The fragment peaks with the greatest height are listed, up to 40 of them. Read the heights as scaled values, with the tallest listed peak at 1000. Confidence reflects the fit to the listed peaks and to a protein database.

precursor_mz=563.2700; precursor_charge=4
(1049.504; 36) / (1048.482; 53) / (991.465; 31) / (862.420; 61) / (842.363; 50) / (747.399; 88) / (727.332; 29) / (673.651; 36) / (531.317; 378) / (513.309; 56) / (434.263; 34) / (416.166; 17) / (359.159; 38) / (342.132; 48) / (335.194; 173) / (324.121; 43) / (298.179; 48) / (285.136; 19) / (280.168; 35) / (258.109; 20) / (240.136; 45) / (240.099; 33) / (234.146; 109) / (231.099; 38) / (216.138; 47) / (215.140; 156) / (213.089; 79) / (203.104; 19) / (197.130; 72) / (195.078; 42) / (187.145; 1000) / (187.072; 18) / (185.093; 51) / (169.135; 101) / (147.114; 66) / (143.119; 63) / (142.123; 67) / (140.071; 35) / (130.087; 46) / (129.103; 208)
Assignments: 147.114 -> y_1; 234.146 -> y_2; 335.194 -> y_3; 434.263 -> y_4; 531.317 -> y_5; 747.399 -> y_7; 862.420 -> y_8; 991.465 -> y_9; 1048.482 -> y_10; 215.140 -> b_2; 129.103 -> y_1-H2O; 130.087 -> y_1-NH3; 216.138 -> y_2-H2O; 513.309 -> y_5-H2O; 197.130 -> b_2-H2O; 187.145 -> a_2; 187.072 -> int(GE); 203.104 -> int(ET-CO); 213.089 -> int(ET-H2O); 231.099 -> int(ET); 240.099 -> int(EQ-H2O); 258.109 -> int(EQ); 280.168 -> int(PVT-H2O); 298.179 -> int(PVT); 359.159 -> int(TEQ)
Proposed sequence: TIETEQKEDKGEDSEPVTSK
Est. probability: 0.90
Other candidates: none
Error: -1.7 ppm
Source protein: Protein enabled homolog (ENAH, Q8N8S7)
Measured neutral mass: 2249.051 Da
Residues whose order the peaks leave open: T1-I2, E3-K10, S14-E15

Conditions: Sample organism: Homo sapiens. Precursors were fragmented using HCD.